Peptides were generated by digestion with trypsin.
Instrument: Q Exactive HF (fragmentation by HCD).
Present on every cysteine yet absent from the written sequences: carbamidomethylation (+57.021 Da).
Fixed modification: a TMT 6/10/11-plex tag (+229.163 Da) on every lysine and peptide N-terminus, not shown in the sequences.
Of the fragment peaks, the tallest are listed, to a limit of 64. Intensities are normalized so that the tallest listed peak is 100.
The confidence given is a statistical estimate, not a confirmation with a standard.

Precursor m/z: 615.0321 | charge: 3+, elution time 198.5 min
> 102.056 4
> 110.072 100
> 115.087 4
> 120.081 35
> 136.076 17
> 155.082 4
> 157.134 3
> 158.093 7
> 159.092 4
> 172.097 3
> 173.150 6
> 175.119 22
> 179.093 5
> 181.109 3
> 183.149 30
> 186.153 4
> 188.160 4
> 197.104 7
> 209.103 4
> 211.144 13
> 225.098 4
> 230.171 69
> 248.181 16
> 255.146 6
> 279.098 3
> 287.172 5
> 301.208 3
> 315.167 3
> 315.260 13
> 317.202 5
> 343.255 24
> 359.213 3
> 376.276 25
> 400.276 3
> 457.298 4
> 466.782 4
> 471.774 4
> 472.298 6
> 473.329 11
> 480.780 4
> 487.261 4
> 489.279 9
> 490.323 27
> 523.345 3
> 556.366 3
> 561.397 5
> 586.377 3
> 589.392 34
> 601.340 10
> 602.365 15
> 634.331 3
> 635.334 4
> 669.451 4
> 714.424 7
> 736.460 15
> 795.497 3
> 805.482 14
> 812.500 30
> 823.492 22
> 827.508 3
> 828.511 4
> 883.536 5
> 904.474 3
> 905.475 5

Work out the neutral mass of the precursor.
1842.074 Da [(m/z − 1.00728) × 3].

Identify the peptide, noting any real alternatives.
* IFVFSHAPIIGSGLR (confidence 99%)

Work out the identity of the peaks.
y1 175.119, y5 489.279, y6 602.365, y8 812.500, y9 883.536, b1 343.255, b2 490.323, b3 589.392, b4 736.460, b5 823.492, b6²⁺ 480.780, y1-NH3 158.093, b5-H2O 805.482, b6-H2O²⁺ 471.774, a1 315.260, a3 561.397, a5 795.497, int. HA-CO 181.109, int. PI-CO 183.149, int. SH-CO 197.104, int. HA 209.103, int. PI 211.144, int. SH 225.098, int. IGSG 315.167, imm(H) 110.072, imm(F) 120.081, intact tag 230.171

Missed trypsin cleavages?
Zero missed sites.